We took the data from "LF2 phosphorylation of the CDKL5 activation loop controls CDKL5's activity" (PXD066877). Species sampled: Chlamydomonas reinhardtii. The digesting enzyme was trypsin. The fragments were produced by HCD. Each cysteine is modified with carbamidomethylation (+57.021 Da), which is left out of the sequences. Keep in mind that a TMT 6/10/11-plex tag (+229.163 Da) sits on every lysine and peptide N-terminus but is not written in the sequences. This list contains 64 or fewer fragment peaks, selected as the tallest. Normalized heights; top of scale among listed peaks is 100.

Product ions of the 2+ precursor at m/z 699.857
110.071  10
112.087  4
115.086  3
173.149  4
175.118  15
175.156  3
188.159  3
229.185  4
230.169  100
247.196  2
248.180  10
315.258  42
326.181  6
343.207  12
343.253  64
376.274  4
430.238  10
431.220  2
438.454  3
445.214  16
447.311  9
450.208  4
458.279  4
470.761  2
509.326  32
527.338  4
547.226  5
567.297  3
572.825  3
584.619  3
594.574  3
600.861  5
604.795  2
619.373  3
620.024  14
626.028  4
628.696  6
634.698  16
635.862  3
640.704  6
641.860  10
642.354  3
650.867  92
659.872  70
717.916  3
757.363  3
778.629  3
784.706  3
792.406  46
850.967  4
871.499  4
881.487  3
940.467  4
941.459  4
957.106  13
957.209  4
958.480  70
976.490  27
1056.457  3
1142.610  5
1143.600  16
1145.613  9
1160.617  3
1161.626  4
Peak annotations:
- 230.169: whole tag
- 650.867: prec-H3PO4 2+
- 958.480: y9-H3PO4
- 343.253: b1
- 792.406: y7
- 315.258: a1
- 509.326: b3-H3PO4
- 175.118: y1
- 343.207: y3
- 430.238: y4
- 110.071: imm H
- 326.181: y3-NH3
- 450.208: int PQHS
- 871.499: b6-H3PO4
- 112.087: imm R-NH3
- 1056.457: y9
- 567.297: y5
- 431.220: y8-H3PO4 2+
Peptide: LPS[+79.9663]PQHSPAR
P(correct): 99%
Modifications: phosphorylation on S3; Calculated monoisotopic mass: 1397.7020 Da; Share of listed intensity explained: 61%; Measured neutral mass: 1397.699 Da; Residues the ladder does not order: P2-S3, P4-Q5, P8-A9